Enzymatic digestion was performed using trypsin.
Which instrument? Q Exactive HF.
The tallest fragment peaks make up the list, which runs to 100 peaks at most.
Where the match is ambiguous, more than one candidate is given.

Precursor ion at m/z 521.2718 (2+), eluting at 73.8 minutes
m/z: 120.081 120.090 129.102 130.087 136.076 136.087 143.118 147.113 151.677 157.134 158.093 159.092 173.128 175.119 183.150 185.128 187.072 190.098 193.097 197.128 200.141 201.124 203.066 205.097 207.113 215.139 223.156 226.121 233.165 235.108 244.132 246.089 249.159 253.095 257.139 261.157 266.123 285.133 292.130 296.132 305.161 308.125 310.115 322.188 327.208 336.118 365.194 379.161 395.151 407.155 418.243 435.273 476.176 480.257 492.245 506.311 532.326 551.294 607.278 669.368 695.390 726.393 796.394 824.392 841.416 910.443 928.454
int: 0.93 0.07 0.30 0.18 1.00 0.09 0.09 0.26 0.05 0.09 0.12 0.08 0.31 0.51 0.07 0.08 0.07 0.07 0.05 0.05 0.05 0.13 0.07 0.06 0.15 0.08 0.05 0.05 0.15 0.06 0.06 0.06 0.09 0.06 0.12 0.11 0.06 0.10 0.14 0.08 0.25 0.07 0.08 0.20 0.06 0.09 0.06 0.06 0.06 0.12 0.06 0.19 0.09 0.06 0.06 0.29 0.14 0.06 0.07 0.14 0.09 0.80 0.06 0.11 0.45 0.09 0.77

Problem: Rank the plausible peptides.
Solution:
1) ISN(deam)GYAIFR (prob. 99%)

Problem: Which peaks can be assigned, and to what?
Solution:
  120.081 Imm-F
  136.076 Imm-Y
  157.134 AI-28 internal
  158.093 y1-17
  173.128 a2
  175.119 y1
  185.128 AI internal
  201.124 b2
  203.066 SN(deam) internal
  207.113 YA-28 internal
  235.108 YA internal
  292.130 GYA internal
  305.161 y2-17
  322.188 y2
  336.118 N(deam)GY internal
  407.155 N(deam)GYA internal
  418.243 y3-17
  435.273 y3
  506.311 y4
  607.278 b6
  669.368 y5
  726.393 y6
  824.392 y7-17
  841.416 y7
  910.443 y8-18
  928.454 y8